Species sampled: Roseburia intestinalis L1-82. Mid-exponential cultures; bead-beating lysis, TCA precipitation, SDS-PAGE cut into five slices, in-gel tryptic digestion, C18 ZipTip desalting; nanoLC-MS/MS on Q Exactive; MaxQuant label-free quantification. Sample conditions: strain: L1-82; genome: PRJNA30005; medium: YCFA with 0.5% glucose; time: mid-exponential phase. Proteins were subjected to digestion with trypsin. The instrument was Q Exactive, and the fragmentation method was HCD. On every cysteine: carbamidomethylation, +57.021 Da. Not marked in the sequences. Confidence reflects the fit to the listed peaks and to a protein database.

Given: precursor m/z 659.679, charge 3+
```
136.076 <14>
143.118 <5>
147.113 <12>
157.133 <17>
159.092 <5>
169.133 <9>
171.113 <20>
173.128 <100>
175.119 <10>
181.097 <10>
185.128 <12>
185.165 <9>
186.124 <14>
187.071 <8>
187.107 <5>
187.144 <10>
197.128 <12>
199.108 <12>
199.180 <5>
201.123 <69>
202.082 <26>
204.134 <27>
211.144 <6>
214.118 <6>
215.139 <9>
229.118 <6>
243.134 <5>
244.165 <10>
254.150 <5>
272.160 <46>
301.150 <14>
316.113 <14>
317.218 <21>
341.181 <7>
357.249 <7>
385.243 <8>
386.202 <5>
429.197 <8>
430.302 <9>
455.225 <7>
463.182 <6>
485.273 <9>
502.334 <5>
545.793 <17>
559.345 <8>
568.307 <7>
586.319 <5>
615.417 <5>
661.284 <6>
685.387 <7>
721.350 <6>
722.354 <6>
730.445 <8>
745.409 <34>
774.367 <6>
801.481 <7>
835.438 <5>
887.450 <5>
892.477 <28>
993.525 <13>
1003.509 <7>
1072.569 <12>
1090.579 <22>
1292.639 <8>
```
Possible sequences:
#1 TVAISNVSDPTFGEEILGK, probability 99%
Chemical formula: C87H141N21O31
Matched intensity: 80%
Bonds covered: 14 of 18
Measured neutral mass: 1976.015 Da
Matched peaks: 147.113: y1; 204.134: y2; 317.218: y3; 430.302: y4; 559.345: y5; 745.409: y7; 892.477: y8; 993.525: y9; 1090.579: y10; 545.793: y10 2+; 1292.639: y12; 201.123: b2; 272.160: b3; 385.243: b4; 586.319: b6; 685.387: b7; 887.450: b9; 186.124: y2-H2O; 187.107: y2-NH3; 1072.569: y10-H2O; 254.150: b3-H2O; 568.307: b6-H2O; 173.128: a2; 244.165: a3; 357.249: a4; 143.118: int. VA-CO; 157.133: int. AI-CO; 171.113: int. VA; 181.097: int. PT-H2O; 185.128: int. AI; 187.071: int. GE; 199.108: int. PT; 202.082: int. SN; 214.118: int. NV; 215.139: int. EI-CO; 243.134: int. EI; 301.150: int. SNV; 316.113: int. GEE; 386.202: int. AISN; 429.197: int. GEEI; 463.182: int. FGEE; 661.284: int. PTFGEE